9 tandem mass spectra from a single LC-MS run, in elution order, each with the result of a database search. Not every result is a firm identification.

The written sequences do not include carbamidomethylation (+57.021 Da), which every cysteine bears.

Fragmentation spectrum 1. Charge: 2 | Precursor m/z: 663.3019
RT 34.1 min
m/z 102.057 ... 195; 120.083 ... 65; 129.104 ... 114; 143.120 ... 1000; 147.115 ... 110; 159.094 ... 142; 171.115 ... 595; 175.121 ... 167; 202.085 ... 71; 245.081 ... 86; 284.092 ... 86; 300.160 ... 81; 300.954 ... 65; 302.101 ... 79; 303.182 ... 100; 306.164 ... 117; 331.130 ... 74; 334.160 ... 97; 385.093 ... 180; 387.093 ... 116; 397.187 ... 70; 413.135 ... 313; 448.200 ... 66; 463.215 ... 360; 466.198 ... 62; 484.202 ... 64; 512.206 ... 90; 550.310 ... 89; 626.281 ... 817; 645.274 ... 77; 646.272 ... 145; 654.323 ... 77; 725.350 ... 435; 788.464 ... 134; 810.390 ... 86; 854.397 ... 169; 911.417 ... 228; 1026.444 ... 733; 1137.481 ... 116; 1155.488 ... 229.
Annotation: y_1 = 175.121, y_2 = 303.182, y_3 = 463.215, y_4 = 626.281, y_5 = 725.350, y_6 = 854.397, y_7 = 911.417, y_8 = 1026.444, y_9 = 1155.488, b_2 = 171.115, b_3 = 300.160, y_9-H2O = 1137.481, a_2 = 143.120, internal-EN[Deamidated] = 245.081, internal-EN[Deamidated]G-H2O = 284.092, internal-EN[Deamidated]G = 302.101, immonium E = 102.057
Best match: GLEN[Deamidated]GEVYCQR
Certainty: near certain
Formula: C54H84N16O21S; Protein: Ribosome biogenesis GTPase YqeH (yqeH, A0AAW9JXT8); Neutral mass: 1324.589 Da

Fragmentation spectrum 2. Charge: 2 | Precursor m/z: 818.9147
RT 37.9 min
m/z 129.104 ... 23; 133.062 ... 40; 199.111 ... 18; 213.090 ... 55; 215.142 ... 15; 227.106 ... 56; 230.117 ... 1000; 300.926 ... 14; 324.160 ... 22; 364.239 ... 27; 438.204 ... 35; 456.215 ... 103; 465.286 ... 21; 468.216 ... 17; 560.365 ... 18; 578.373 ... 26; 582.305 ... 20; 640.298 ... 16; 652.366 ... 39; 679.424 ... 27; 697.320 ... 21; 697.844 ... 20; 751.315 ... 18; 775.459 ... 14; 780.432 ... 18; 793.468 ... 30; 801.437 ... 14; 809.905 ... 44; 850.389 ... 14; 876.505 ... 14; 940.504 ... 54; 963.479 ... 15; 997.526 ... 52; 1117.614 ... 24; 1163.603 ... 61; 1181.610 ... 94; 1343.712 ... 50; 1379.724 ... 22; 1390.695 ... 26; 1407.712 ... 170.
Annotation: y_1 = 133.062, y_2 = 230.117, y_4 = 456.215, y_6 = 640.298, y_7 = 697.320, b_3 = 364.239, b_4 = 465.286, b_5 = 578.373, b_6 = 679.424, b_7 = 793.468, b_8 = 940.504, b_9 = 997.526, b_11 = 1181.610, b_13 = 1407.712, y_2-NH3 = 213.090, y_4-H2O = 438.204, b_5-H2O = 560.365, b_7-H2O = 775.459, b_8-CH4SO = 876.505, b_11-CH4SO = 1117.614, b_11-H2O = 1163.603, b_11-H2O++ = 582.305, b_13-CH4SO = 1343.712, b_13-NH3 = 1390.695, a_13 = 1379.724, prec-H2O++ = 809.905, internal-PE-CO = 199.111, internal-TL = 215.142, internal-PE = 227.106, internal-PEP = 324.160
Best match: ILHTLTNM[Oxidation]GPSPEPN
Certainty: near certain
Formula: C70H113N19O24S; Neutral mass: 1635.815 Da

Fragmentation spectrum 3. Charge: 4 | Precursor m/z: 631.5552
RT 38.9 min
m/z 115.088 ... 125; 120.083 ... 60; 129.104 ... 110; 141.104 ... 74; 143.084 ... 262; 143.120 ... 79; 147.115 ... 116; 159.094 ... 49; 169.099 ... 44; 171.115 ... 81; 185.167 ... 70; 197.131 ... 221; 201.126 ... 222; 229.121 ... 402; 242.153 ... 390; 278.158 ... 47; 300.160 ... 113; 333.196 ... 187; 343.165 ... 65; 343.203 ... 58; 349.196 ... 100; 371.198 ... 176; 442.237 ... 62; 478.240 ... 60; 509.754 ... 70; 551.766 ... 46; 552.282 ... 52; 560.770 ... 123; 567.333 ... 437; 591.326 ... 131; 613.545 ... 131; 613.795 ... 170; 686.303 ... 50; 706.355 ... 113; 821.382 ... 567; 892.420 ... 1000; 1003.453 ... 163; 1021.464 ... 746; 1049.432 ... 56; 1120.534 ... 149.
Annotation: none
Best match: not identified
Neutral mass: 2522.192 Da

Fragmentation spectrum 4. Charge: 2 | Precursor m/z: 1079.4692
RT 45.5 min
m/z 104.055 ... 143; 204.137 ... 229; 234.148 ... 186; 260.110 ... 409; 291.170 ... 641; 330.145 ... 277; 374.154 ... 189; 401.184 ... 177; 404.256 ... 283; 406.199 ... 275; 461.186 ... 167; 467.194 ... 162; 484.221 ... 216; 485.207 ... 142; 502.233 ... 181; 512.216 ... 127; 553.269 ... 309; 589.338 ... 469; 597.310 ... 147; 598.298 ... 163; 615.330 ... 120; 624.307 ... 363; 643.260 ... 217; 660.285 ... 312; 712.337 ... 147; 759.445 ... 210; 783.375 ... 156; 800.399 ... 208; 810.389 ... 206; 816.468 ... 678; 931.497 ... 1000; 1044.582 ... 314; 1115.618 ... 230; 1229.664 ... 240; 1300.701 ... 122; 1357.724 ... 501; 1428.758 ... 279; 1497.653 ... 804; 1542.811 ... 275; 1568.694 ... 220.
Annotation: y_2 = 234.148, y_4 = 406.199, y_5 = 553.269, y_6 = 624.307, y_7 = 810.389, y_13 = 1497.653, y_14 = 1568.694, b_2 = 260.110, b_3 = 374.154, b_4 = 461.186, b_6 = 660.285, b_6-NH3 = 643.260, internal-QNS = 330.145, internal-NSQA = 401.184, immonium M = 104.055
Best match: MQNSQAPETCEAWAFGDSK selected as M+1
Certainty: near certain
Formula: C90H133N25O33S2; Protein: ASCH domain-containing protein (RAK27_02920, A0AAW9K1E6); Neutral mass: 2156.924 Da (M+1 peak)

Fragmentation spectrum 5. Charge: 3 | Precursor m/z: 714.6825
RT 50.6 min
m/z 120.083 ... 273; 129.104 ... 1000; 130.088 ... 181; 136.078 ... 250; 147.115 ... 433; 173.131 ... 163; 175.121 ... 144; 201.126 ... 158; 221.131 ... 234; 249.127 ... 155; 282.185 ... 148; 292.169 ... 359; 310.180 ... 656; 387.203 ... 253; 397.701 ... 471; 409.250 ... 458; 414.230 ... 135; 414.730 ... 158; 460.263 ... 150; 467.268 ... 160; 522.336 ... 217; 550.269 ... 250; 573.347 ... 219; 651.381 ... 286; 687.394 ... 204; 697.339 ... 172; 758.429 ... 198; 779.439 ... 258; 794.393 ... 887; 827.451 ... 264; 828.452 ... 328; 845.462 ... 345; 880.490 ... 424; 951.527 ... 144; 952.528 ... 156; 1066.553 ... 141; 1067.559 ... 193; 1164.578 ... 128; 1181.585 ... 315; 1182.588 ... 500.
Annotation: y_1 = 175.121, y_3 = 387.203, y_4 = 550.269, y_5 = 697.339, y_6 = 794.393, y_6++ = 397.701, b_2 = 249.127, a_2 = 221.131, immonium F = 120.083, immonium Y = 136.078
Best match: FTGQ[Deamidated]GEKLEDLEPFYPDR
Certainty: likely
Other contenders: FTGQGEKLEDLEPFYPDR selected as M+1 [long shot]
Protein: Signal recognition particle protein (ffh, A0AAW9K3P2); Neutral mass: 2141.026 Da

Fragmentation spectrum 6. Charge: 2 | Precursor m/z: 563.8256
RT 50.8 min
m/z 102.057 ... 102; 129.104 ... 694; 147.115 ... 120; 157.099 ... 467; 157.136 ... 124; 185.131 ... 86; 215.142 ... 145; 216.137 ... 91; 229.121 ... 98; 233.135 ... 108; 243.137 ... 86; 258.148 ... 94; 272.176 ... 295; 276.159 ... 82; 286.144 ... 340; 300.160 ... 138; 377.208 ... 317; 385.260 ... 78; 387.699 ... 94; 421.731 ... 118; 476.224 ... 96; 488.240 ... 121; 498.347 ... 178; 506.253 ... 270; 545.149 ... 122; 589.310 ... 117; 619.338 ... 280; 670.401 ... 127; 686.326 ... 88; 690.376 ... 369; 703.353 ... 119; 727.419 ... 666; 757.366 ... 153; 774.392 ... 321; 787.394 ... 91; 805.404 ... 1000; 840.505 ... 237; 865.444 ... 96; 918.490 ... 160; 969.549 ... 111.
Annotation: y_2 = 272.176, y_3 = 385.260, y_4 = 498.347, y_6 = 670.401, y_7 = 727.419, y_8 = 840.505, y_9 = 969.549, b_2 = 157.099, b_3 = 286.144, a_2 = 129.104, a_3 = 258.148, internal-EIG = 300.160, immonium E = 102.057
Best match: GVEIGGDLIPR selected as M+1
Certainty: near certain
Formula: C49H84N14O16; Protein: 3-phosphoshikimate 1-carboxyvinyltransferase (aroA, A0AAW9JVI0); Neutral mass: 1125.637 Da (M+1 peak)

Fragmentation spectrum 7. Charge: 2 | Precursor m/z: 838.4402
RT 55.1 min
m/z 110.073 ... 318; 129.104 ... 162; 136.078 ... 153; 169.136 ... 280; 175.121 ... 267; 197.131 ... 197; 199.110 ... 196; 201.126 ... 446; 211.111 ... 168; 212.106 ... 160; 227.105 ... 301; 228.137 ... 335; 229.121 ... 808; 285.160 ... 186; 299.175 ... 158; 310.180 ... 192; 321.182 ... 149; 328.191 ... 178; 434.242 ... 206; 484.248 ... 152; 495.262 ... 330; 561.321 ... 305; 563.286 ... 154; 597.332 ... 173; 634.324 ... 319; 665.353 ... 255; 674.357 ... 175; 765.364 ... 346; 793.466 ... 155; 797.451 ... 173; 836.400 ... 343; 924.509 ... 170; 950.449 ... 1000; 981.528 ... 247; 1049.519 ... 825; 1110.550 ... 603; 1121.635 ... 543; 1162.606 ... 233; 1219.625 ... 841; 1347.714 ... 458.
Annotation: y_1 = 175.121, y_4 = 434.242, y_5 = 563.286, y_6 = 634.324, y_7 = 765.364, y_8 = 836.400, y_9 = 950.449, y_10 = 1049.519, y_11 = 1162.606, y_12 = 1219.625, b_2 = 229.121, b_3 = 328.191, b_2-H2O = 211.111, b_3-H2O = 310.180, b_5-H2O = 495.262, a_2 = 201.126, internal-VQ = 228.137, internal-VQG = 285.160, internal-QGL = 299.175
Best match: EVVQGLVNAMAETASR selected as M+1
Certainty: near certain
Formula: C69H119N21O25S; Protein: Aspartate--ammonia ligase (asnA, A0AAW9JTR1); Neutral mass: 1674.866 Da (M+1 peak)

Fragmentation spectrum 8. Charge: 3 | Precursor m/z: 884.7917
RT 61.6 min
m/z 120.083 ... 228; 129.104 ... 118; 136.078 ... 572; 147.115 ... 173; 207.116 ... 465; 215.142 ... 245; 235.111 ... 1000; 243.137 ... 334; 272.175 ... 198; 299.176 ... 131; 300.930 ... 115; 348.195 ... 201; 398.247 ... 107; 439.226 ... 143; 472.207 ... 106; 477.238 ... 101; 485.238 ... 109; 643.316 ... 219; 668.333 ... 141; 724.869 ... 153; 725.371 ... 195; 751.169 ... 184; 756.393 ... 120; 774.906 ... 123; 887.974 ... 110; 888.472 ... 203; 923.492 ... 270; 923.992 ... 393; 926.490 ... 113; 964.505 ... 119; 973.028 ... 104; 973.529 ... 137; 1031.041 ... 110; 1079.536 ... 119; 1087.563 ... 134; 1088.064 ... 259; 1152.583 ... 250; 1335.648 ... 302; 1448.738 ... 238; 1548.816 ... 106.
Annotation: y_1 = 147.115, y_3 = 439.226, y_5 = 643.316, y_6 = 756.393, y_8 = 964.505, y_9 = 1079.536, y_12 = 1335.648, y_12++ = 668.333, y_13 = 1448.738, y_13++ = 724.869, y_16++ = 887.974, y_17++ = 923.492, y_18++ = 973.028, y_20++ = 1087.563, b_2 = 235.111, b_3 = 348.195, b_4 = 477.238, y_1-H2O = 129.104, a_2 = 207.116, internal-IE-CO = 215.142, internal-IE = 243.137, internal-ANL = 299.176, internal-VANL = 398.247, internal-IEND = 472.207, immonium F = 120.083, immonium Y = 136.078, y_13++ iso1 = 725.371, y_16++ iso1 = 888.472, y_17++ iso1 = 923.992, y_18++ iso1 = 973.529, y_20++ iso1 = 1088.064
Best match: YAIENDVANLVLGAQDHAIGFYEK selected as M+2
Certainty: very likely
Formula: C120H180N30O38; Protein: GNAT family N-acetyltransferase (RAK27_07520, A0AAW9JPX6); Neutral mass: 2651.353 Da (M+2 peak)

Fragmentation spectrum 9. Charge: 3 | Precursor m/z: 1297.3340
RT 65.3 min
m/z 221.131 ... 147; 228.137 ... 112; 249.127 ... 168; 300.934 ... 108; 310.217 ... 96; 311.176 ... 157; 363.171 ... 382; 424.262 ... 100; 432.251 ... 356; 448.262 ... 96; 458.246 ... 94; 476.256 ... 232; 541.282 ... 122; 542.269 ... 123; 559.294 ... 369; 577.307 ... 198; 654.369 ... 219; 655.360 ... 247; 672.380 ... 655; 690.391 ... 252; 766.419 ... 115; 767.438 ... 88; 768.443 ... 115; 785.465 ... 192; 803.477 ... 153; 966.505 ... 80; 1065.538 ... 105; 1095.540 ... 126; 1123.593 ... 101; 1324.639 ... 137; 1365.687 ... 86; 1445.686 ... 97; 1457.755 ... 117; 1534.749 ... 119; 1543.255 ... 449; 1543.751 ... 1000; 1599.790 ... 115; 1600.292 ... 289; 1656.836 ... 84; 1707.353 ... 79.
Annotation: y_4 = 432.251, y_10 = 1065.538, y_14 = 1457.755, y_28++ = 1445.686, y_30++ = 1543.751, y_31++ = 1600.292, y_32++ = 1656.836, y_33++ = 1707.353, b_2 = 249.127, b_3 = 363.171, b_4 = 476.256, b_5 = 577.307, b_6 = 690.391, b_7 = 803.477, y_30-H2O++ = 1534.749, b_4-H2O = 458.246, b_5-H2O = 559.294, b_6-H2O = 672.380, b_7-H2O = 785.465, a_2 = 221.131, a_4 = 448.262, internal-NL = 228.137, internal-IPV = 310.217
Best match: TFNLTIIPVLEGGN[Deamidated]VAEEPYTGDGVHVNSGFLDGLDK selected as M+1
Certainty: very likely
Formula: C174H266N42O59; Protein: Leucine--tRNA ligase (leuS, A0AAW9K734); Neutral mass: 3888.980 Da (M+1 peak)

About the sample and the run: The sample: material: bacterial cells; medium: meat simulation medium; time: exponential growth phase. Protease for the digest: trypsin. Recorded with HCD fragmentation (instrument: Q Exactive HF-X).